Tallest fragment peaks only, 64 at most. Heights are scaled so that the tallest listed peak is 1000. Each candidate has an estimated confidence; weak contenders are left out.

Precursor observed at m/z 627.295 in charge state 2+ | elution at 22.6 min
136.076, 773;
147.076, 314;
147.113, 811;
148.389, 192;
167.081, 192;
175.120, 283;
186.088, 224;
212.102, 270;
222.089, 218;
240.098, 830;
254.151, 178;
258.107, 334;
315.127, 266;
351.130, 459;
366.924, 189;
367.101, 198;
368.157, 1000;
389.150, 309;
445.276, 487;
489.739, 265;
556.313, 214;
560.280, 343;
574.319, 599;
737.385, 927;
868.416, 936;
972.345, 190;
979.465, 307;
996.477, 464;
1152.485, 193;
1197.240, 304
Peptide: EQQMYENALK (prob. 99%)
Formula: C53H84N14O19S
Share of listed intensity explained: 69%
Bond coverage: 6 of 9
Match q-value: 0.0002
Measured neutral mass: 1252.575 Da
Peak assignments:
147.113  y1
445.276  y4
574.319  y5
737.385  y6
868.416  y7
996.477  y8
258.107  b2
556.313  y5-H2O
979.465  y8-NH3
489.739  y8-H2O++
240.098  b2-H2O
368.157  b3-H2O
186.088  internal-NA
315.127  internal-ENA
136.076  immonium Y

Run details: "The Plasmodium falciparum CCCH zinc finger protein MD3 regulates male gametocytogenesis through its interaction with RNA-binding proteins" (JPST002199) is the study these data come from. The study asks how the CCCH zinc finger protein MD3 controls male gametocyte development in Plasmodium falciparum. Proximity labelling (BioID) of MD3 in gametocytes, followed by mass spectrometry of the biotinylated proteins, was used to map its interaction network. The sample: organism: Plasmodium falciparum. Enzymatic digestion was performed using trypsin. MS2 fragmentation method: HCD.